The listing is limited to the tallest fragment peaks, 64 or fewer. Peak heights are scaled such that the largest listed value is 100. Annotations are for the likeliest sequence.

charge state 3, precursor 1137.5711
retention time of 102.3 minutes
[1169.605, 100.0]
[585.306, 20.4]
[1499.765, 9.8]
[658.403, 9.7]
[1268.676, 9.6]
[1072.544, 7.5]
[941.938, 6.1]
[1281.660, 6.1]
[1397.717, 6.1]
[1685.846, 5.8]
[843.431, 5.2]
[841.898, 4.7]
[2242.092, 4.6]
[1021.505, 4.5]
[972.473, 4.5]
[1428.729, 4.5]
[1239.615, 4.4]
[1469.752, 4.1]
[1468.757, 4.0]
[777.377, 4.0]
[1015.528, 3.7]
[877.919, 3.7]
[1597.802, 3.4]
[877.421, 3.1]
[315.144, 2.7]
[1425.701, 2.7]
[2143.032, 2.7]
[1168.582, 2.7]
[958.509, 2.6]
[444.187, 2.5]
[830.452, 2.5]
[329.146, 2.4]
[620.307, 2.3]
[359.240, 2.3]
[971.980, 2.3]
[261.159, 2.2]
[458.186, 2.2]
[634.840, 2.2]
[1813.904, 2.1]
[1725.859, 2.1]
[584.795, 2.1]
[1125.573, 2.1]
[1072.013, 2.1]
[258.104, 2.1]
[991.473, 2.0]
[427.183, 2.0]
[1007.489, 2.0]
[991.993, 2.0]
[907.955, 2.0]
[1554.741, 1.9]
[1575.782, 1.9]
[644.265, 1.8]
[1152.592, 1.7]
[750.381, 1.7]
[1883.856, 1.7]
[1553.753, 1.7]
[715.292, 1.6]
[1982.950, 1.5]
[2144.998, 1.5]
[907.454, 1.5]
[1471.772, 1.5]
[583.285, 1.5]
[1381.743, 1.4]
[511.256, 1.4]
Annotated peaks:
ion	m/z
b2	261.159
internal-WQ	315.144
internal-QEA	329.146
y3	359.240
internal-PDVD	427.183
internal-WQE	444.187
internal-QEAE	458.186
b11-NH3 2+	583.285
y12 2+	585.306
y13 2+	634.840
y5	658.403
b14 2+	750.381
y7	830.452
b7	843.431
b16 2+	907.454
b16 2+ isotope	907.955
y9	958.509
b17 2+	971.980
b17 2+ isotope	972.473
y19 2+	991.993
b18 2+	1007.489
y10	1015.528
b19 2+	1072.013
y11	1072.544
b10	1125.573
y12-NH3	1152.592
y12	1169.605
y13	1268.676
b12	1281.660
y14	1397.717
b13	1428.729
y15	1468.757
y15 isotope	1469.752
a14	1471.772
b14	1499.765
b30-NH3 2+	1553.753
y30 2+	1575.782
y16	1597.802
b15	1685.846
y17	1725.859
b16	1813.904
y19	1982.950
b19	2143.032
b20	2242.092
Best candidate: FLPDVDRPNAGVFAWQEAEVPGGGAGDWLALR
Assignment confidence: very strong
Formula: C156H228N42O45 | Theoretical neutral mass: 3409.6844 Da | Share of listed intensity explained: 83% | Bonds covered: 18 of 31 | Taxon: Paracoccus denitrificans

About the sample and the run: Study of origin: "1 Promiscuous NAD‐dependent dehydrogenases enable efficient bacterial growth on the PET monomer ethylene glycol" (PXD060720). The sample derives from Paracoccus denitrificans SD1. Protein cleavage by trypsin. Fragmentation was carried out by HCD, with Orbitrap Exploris 480 as the instrument.